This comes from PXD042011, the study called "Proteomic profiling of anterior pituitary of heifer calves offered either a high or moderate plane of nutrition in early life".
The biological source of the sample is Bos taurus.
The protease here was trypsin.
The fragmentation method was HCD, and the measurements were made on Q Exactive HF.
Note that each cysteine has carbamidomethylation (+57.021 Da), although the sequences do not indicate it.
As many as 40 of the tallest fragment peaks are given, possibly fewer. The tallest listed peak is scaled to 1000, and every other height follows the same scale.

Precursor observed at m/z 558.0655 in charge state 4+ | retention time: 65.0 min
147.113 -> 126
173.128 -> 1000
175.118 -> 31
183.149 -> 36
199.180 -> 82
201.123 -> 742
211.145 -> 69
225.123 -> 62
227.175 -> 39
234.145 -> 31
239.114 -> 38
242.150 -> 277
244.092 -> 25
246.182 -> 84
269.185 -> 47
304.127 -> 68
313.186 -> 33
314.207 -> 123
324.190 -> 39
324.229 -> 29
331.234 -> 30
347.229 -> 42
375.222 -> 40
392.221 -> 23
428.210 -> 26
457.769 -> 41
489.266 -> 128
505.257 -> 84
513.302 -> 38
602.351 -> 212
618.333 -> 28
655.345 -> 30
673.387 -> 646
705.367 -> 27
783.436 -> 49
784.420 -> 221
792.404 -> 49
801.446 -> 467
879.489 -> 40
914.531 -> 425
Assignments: 147.11: y(1), 227.18: b(2), 375.22: y(6)-H2O^2, 199.18: a(2)
Putative peptide: LLTHITLELQHYHQLLEK
Probability correct: 45%
Also possible: something else, probability 55%
Observed mass: 2228.233 Da